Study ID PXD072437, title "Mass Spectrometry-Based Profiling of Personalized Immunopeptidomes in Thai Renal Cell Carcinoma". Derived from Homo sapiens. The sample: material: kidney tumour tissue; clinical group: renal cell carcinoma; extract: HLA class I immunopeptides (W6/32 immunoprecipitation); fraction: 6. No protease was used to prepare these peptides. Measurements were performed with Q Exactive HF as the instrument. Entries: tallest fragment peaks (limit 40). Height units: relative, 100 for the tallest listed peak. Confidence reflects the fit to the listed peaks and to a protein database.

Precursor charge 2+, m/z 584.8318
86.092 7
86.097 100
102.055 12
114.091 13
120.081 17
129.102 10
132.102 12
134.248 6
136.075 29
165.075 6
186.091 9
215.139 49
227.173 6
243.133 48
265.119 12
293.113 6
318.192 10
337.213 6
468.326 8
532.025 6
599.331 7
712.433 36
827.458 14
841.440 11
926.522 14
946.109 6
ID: LEVDLRDPVL
Certainty: 99%
Mods: none | Monoisotopic mass: 1167.6499 Da | Error: -0.8 ppm | Matched intensity: 67% | Protein: Protein PTHB1 (BBS9, Q3SYG4)
Assigned peaks:
86.097,immonium L/I
102.055,immonium E
114.091,y1-H2O
132.102,y1
215.139,a2
243.133,b2
712.433,y6
827.458,y7
841.440,b7
926.522,y8